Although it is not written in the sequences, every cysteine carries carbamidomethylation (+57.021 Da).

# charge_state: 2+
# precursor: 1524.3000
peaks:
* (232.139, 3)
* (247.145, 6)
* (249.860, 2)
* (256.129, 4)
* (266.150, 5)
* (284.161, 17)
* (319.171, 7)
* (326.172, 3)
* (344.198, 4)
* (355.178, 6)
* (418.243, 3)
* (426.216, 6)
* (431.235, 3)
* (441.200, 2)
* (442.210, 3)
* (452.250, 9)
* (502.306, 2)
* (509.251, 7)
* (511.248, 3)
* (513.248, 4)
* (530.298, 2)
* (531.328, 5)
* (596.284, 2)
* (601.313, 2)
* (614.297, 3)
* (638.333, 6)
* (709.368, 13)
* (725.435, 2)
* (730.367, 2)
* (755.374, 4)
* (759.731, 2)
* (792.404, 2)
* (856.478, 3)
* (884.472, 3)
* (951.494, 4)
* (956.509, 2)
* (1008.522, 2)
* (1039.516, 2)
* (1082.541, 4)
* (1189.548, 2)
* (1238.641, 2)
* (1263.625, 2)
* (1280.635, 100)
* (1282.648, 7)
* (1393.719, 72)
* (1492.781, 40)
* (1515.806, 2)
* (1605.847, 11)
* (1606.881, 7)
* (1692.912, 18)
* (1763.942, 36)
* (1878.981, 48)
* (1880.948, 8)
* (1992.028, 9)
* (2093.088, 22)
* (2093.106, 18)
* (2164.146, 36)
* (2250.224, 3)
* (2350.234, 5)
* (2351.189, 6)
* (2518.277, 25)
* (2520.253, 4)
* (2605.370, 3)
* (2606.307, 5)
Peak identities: y2 +GR = 232.139 | y3 +S = 319.171 | y4 +V = 418.243 | y5 +I = 531.328 | y8 +YQE = 951.494 | y9 +M = 1082.541 | y11 +PT = 1280.635 | y12 +L = 1393.719 | y13 +V = 1492.781 | y14 +L = 1605.847 | y15 +S = 1692.912 | y16 +A = 1763.942 | y17 +D = 1878.981 | y18 +I = 1992.028 | y19 +T = 2093.088 | y20 +A = 2164.146 | y21 +W = 2350.234 | y23 +PA = 2518.277 | y24 +S = 2605.370 | b2 +FV = 247.145 | b3 +P = 344.198 | b5 +VS = 530.298 | b8 +PAW = 884.472 | y11-NH3 = 1263.625 | a5 = 502.306 | a8 = 856.478 | parent-NH3^2+ = 1515.806 | SPA internal = 256.129 | PVS-H2O internal = 266.150 | PVS internal = 284.161 | PAW internal = 355.178 | PAWA internal = 426.216 | SPAW internal = 442.210 | PVSPA internal = 452.250 | PVSPAW internal = 638.333
First choice: FVPVSPAWATIDASLVLPTMYQEIVSGR
Conf.: firm
Theoretical neutral mass: 3046.5838 Da
Intensity explained: 81%
Backbone bonds with an ion: 21 of 27
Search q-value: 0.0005
Species: Streptomyces rimosus

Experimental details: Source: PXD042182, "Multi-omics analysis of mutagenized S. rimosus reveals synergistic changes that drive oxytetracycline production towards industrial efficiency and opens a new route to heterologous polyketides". The sample was obtained from Streptomyces rimosus subsp. rimosus. Conditions of this sample: material: cells. The protease here was trypsin. Instrument for these spectra: Q Exactive HF. Multiply charged fragments may be listed at their singly charged m/z, since the data were charge-deconvoluted.